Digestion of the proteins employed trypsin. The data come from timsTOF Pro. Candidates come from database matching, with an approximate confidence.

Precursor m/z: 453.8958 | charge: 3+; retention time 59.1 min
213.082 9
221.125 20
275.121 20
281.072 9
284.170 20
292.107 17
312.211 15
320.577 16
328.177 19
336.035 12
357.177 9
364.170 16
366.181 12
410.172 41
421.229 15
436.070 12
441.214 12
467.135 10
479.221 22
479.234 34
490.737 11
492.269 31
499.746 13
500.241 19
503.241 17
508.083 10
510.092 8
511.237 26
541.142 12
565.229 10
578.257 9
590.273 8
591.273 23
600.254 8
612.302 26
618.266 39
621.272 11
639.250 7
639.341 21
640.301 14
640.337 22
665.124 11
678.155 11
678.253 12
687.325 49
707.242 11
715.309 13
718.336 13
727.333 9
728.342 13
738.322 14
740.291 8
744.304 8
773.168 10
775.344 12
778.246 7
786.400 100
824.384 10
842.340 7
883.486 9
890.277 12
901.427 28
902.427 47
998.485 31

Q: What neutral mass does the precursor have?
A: Multiplying (m/z − 1.00728) by 3 gives a neutral mass of 1358.666 Da.

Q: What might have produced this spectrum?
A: TFLPDFFAHHK (90%)

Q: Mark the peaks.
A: y6 (786.400) | internal-DFF (410.172) | y4 (492.269) | y8 (998.485) | y7 (901.427) | y5 (639.341) | y2 (284.170) | a2 (221.125) | internal-FFAH (503.241) | y3 (421.229) | y8++ (499.746) | internal-FFA (366.181) | y8-H2O++ (490.737) | internal-PDFFA (578.257)

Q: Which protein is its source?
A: TNFR-Cys domain-containing protein (LOC110506163, A0A8L0DQ58, Oncorhynchus mykiss), residues 208 to 218; number of other genes with the same peptide: 3.

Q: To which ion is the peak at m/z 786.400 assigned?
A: It is y6 at m/z 786.400: the last 6 residues (FFAHHK), charge 1+.

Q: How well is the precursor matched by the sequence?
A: Computed m/z 453.8997, giving -8.5 ppm error.

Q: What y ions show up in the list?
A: y2, y3, y4, y5, y6, y7 and y8.